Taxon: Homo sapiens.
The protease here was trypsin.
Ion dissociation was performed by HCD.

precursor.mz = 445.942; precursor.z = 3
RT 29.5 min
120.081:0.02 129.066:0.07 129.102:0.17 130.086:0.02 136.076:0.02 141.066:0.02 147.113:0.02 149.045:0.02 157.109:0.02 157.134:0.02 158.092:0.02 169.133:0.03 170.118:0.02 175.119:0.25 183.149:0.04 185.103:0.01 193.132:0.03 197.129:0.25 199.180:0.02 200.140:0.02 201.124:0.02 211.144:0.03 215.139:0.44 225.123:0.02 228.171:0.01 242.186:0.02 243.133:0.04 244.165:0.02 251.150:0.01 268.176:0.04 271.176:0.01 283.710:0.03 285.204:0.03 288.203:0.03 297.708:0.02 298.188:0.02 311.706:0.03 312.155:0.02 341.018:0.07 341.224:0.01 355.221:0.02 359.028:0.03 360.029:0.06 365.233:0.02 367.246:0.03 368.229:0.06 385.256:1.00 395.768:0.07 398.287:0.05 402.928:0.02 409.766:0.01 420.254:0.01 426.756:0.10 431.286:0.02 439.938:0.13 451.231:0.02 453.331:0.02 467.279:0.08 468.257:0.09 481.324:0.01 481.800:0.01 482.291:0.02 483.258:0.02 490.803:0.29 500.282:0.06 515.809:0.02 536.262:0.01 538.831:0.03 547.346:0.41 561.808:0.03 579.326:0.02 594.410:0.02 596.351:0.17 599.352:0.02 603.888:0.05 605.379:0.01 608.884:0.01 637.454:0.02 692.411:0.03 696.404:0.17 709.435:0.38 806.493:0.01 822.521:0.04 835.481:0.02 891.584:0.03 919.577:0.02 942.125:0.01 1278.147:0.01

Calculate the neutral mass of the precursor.
1334.804 Da. Working: subtract the proton mass 1.00728 from the m/z, then multiply by 3.

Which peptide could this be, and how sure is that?
EILKRPVDPIR
ID confidence: 0.99

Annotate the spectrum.
mz,ion
385.256,y3
215.139,a2
547.346,y9^2
490.803,y8^2
197.129,int(PV)
175.119,y1
696.404,y6
439.938,precursor-H2O^3
426.756,y7^2
468.257,int(RPVD)
368.229,y3-NH3
500.282,y4
398.287,int(LKR)
603.888,y10^2
243.133,b2
183.149,int(PI-CO)
311.706,b5-H2O^2
538.831,y9-NH3^2
193.132,y3^2
211.144,int(PI)
285.204,int(KR)
367.246,y3-H2O
169.133,int(PV-CO)
288.203,y2
365.233,y9^3
483.258,y4-NH3
599.352,y5
225.123,b2-H2O
242.186,int(LK)
835.481,y7-NH3
158.092,y1-NH3
482.291,y8-NH3^2
157.109,y1-H2O
312.155,int(PVD)
515.809,b9-H2O^2
402.928,y10^3
409.766,b7-H2O^2
481.800,y8-H2O^2
271.176,y2-NH3
481.324,int(KRPV)